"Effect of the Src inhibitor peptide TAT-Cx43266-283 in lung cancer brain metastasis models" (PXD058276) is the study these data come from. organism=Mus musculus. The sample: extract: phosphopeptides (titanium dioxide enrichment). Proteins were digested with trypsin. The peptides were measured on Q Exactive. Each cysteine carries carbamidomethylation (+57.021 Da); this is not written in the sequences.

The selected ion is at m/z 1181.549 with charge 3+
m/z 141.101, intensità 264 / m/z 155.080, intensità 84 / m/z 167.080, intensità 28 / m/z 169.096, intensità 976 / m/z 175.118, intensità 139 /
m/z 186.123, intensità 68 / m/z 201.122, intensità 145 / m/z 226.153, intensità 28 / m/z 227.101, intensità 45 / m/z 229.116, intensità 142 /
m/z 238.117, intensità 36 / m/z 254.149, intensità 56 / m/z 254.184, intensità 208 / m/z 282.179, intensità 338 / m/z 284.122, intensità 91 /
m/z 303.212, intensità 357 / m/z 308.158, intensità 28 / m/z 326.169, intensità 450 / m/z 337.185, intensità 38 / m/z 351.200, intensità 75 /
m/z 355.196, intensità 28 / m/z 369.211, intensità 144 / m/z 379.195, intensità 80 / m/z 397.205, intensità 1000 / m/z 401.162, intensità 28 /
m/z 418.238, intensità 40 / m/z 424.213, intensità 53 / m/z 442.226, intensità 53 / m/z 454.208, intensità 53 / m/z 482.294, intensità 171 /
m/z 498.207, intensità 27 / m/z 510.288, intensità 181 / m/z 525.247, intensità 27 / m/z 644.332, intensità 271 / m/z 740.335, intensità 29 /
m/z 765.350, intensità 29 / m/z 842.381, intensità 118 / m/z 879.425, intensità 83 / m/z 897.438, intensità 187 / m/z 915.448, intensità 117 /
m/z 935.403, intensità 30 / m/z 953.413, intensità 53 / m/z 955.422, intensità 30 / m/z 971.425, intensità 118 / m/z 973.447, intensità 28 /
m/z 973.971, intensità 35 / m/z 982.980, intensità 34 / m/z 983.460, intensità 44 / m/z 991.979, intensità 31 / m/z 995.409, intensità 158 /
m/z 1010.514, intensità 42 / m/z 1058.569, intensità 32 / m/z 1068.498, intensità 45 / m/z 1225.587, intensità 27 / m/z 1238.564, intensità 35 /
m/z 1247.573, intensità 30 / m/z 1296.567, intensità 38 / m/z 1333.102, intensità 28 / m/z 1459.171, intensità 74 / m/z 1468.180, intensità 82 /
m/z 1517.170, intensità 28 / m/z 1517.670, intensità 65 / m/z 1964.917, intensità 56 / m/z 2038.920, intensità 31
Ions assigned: 175.12 (y1 +R), 303.21 (y2 +K), 418.24 (y3 +D), 644.33 (y5 +PE), 995.41 (y8 +PSS(ph)), 498.21 (y8++), 1296.57 (y23++), 1517.17 (y28++), 229.12 (b2 +DL), 326.17 (b3 +P), 397.21 (b4 +A), 510.29 (b5 +I), 897.44 (y8-H3PO4), 1010.51 (y9-H3PO4), 982.98 (y18-H3PO4++), 1247.57 (y23-H3PO4++), 1468.18 (y28-H3PO4++), 308.16 (b3-H2O), 379.20 (b4-H2O), 201.12 (a2), 369.21 (a4), 482.29 (a5), 141.10 (PA-CO internal), 155.08 (PG internal), 169.10 (PA internal), 227.10 (EP internal), 254.15 (PGV internal), 282.18 (LPA internal), 355.20 (PGVT internal), 401.16 (PTSD internal), 442.23 (PGVTS internal), 454.21 (PPMQ internal), 525.25 (PPMQA internal), 1517.67 (y28++ isotope)
Peptide matches:
1. DLPAIPGVTSPTSDEPPMQASQSQLPSS(ph)PEDKR (0.80)
2. DLPAIPGVTSPTSDEPPMQASQSQLPS(ph)SPEDKR (0.10)
The fragments leave the site open.
Organism: Mus musculus